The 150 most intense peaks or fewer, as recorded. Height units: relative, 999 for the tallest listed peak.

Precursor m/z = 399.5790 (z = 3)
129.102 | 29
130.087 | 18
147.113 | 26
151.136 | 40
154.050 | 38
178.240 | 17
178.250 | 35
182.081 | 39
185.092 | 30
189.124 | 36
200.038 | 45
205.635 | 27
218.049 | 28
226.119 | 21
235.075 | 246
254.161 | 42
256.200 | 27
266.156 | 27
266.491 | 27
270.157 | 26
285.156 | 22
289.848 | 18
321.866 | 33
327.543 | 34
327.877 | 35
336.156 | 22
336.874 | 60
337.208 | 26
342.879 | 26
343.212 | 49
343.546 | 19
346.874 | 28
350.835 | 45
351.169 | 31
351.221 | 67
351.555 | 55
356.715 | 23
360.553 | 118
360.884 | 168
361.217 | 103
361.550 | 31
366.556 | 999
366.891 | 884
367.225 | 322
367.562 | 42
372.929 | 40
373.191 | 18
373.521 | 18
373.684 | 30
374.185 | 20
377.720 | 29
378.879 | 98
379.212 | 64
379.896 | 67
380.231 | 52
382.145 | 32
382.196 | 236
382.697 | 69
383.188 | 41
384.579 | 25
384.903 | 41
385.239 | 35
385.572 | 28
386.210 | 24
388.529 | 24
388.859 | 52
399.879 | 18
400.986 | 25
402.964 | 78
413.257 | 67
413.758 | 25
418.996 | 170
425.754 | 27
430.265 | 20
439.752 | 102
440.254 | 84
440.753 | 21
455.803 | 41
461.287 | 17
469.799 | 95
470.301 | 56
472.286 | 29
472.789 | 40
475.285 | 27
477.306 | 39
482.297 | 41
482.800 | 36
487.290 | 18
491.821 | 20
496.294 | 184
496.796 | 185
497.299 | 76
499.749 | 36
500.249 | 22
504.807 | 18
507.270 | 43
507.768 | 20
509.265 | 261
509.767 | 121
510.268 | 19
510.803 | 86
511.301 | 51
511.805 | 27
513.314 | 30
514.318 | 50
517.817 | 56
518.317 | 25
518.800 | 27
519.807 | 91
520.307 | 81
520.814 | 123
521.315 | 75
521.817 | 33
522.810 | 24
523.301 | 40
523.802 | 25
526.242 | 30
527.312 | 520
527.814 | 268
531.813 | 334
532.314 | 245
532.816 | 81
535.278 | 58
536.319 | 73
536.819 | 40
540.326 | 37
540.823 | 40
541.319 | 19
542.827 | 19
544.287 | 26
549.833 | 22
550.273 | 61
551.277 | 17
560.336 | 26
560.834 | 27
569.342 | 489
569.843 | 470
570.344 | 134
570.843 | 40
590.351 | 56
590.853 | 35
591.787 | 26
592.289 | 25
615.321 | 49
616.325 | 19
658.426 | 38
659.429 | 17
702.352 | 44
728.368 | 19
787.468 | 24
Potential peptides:
1. RPRETRVIAV: strong, 90%
Modified residues: none
Molecular formula: C51H93N19O14
Calculated mass: 1195.7149 Da
Precursor mass error: +0.2 ppm
Intensity explained: 16%
Bonds covered: 6 of 9
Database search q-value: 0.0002
Protein: MHC class II transactivator (CIITA, P33076)
Species: Homo sapiens
Neutral mass: 1195.715 Da
What each peak is: 189.124 = y2; 205.635 = b3²⁺; 254.161 = b2; 270.157 = b4²⁺; 439.752 = b7-NH3²⁺; 440.254 = b7-NH3²⁺ iso1; 440.753 = b7-NH3²⁺ iso2; 472.286 = y8²⁺; 496.294 = b8-NH3²⁺; 496.796 = b8-NH3²⁺ iso1; 497.299 = b8-NH3²⁺ iso2; 504.807 = b8²⁺; 520.814 = y9²⁺; 521.315 = y9²⁺ iso1; 521.817 = y9²⁺ iso2; 531.813 = b9-NH3²⁺; 532.314 = b9-NH3²⁺ iso1; 532.816 = b9-NH3²⁺ iso2; 540.326 = b9²⁺; 540.823 = b9²⁺ iso1; 658.426 = y6; 659.429 = y6 iso1; 787.468 = y7

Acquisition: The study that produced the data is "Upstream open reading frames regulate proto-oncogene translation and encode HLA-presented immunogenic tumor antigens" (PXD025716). In terms of species, the sample is from Homo sapiens. The sample: material: CD34-enriched hematopoietic progenitor cells from mobilized blood; clinical group: benign (no hematological malignancy); extract: HLA class I peptides (W6/32 immunoaffinity); method: nano-LC-MS/MS, Orbitrap Fusion Lumos, CID, positive. Enzyme field: none; sample not digested. Fragmentation mode: CID.